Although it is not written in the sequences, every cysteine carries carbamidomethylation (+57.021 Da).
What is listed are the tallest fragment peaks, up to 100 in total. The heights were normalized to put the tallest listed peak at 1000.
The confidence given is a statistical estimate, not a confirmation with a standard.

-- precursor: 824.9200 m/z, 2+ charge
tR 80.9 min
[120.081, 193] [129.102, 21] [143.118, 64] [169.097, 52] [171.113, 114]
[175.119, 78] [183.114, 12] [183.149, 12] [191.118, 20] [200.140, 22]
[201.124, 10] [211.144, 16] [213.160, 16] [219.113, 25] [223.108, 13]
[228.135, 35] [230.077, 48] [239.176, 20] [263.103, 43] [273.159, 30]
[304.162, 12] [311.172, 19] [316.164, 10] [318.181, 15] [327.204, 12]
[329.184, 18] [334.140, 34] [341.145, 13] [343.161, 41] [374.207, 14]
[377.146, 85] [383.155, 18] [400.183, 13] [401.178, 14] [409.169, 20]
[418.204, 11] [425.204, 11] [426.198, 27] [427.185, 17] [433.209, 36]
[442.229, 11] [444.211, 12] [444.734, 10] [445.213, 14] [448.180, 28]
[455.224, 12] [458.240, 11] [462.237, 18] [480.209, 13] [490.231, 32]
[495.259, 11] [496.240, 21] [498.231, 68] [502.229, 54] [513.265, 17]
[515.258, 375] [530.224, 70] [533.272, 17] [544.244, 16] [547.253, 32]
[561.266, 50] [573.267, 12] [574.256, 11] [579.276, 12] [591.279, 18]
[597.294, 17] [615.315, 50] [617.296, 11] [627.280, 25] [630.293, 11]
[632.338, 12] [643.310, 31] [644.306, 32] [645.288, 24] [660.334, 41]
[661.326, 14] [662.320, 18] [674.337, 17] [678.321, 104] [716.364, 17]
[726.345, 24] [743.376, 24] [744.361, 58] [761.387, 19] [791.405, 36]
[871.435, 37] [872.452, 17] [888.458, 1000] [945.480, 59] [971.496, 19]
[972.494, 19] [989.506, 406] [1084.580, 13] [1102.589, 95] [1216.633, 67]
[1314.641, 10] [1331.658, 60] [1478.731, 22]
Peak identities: 175.119 [y1], 304.162 [y2], 418.204 [y3], 515.258 [y4], 678.321 [y5], 791.405 [y6], 888.458 [y7], 444.734 [y7^2], 989.506 [y8], 495.259 [y8^2], 1102.589 [y9], 1216.633 [y10], 1331.658 [y11], 1478.731 [y12], 171.113 [b2], 318.181 [b3], 433.209 [b4], 547.253 [b5], 660.334 [b6], 761.387 [b7], 401.178 [y3-NH3], 498.231 [y4-NH3], 871.435 [y7-NH3], 971.496 [y8-H2O], 1084.580 [y9-H2O], 1314.641 [y11-NH3], 530.224 [b5-NH3], 643.310 [b6-NH3], 743.376 [b7-H2O], 744.361 [b7-NH3], 143.118 [a2], 632.338 [a6], 183.149 [int(PL-CO)], 191.118 [int(AF-CO)], 200.140 [int(NL-CO)], 211.144 [int(PL)], 219.113 [int(AF)], 228.135 [int(NL)], 230.077 [int(DN)], 263.103 [int(FD)], 311.172 [int(NLT-H2O)], 329.184 [int(NLT)], 334.140 [int(AFD)], 341.145 [int(PNE)], 343.161 [int(DNL)], 374.207 [int(PLY)], 377.146 [int(FDN)], 444.211 [int(DNLT)], 448.180 [int(AFDN)], 490.231 [int(FDNL)], 120.081 [F immonium], 972.494 [y8-H2O isotope]
ID: VAFDNLTPLYPNER - 99%
Monoisotopic mass: 1647.8257 Da
Explained intensity: 80%
Cleavages seen: 12 of 13
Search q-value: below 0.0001
Measured neutral mass: 1647.825 Da
Stretches of unproven order: V1-A2

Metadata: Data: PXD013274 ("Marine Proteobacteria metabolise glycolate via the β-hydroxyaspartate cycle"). The sample is from Paracoccus denitrificans PD1222. The study asks how marine Proteobacteria assimilate glyoxylate derived from glycolate, and proposes the β-hydroxyaspartate cycle. The proteome of Paracoccus denitrificans grown on glycolate was compared with growth on succinate, with four replicate cultures per carbon source. Mid-exponential cells in minimal medium with succinate or glycolate; SDS lysis with heat and sonication, TCEP reduction, iodoacetamide alkylation, SP3 cleanup, trypsin digestion, C18 desalting; LC-MS/MS on Q Exactive. Conditions of this sample: strain: PD1222; material: cells; time: mid-exponential phase; extract: SDS lysate, tryptic peptides (SP3). Enzyme used for proteolysis: trypsin. The experiment used Q Exactive as its mass spectrometer.